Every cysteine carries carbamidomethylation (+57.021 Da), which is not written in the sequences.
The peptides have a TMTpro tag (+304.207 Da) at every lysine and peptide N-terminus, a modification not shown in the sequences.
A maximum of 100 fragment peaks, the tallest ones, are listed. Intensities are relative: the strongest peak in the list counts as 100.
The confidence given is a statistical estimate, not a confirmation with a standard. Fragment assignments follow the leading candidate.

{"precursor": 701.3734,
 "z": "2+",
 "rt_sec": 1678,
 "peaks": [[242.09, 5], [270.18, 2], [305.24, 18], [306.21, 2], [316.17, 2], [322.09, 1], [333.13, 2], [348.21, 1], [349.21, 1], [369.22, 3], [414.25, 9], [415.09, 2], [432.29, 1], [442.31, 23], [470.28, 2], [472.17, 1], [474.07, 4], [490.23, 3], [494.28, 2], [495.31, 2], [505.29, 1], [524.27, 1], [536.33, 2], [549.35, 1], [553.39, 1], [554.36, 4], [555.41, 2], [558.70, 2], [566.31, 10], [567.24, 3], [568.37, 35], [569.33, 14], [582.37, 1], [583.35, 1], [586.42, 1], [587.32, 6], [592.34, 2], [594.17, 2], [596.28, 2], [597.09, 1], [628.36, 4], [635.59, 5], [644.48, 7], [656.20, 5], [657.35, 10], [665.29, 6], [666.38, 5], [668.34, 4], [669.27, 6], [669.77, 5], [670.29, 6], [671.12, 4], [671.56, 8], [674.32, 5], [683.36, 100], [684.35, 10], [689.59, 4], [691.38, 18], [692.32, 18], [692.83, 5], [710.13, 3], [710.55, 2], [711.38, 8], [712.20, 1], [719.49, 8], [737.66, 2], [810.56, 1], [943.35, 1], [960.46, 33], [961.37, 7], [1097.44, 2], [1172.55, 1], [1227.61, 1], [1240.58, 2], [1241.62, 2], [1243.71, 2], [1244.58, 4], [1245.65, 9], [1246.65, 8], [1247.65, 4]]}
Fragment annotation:
mz,ion
691.38,y6
960.46,y9
442.31,b1
711.38,b4
674.32,y6-NH3
414.25,a1
568.37,a3
683.36,a4
712.20,b4 isotope
961.37,y9 isotope
Rank 1: HPGDVSQTTR
Confidence in the match: near certain
Modifications: only the fixed ones | Chemical formula: C52[13C]7H97N17[15N]2O20 | Theoretical neutral mass: 1400.7333 Da | Residues whose order the peaks leave open: P2-D4, V5-R10

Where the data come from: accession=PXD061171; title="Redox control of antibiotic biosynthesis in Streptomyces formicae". This sample is of Streptomyces formicae origin. Sample conditions: material: whole-cell biomass; medium: SFM agar; time: 5 days growth. Digestion: trypsin. Tandem mass spectra were obtained on Orbitrap Eclipse by means of CID fragmentation. The fragment scans are low resolution (about ±0.5 m/z).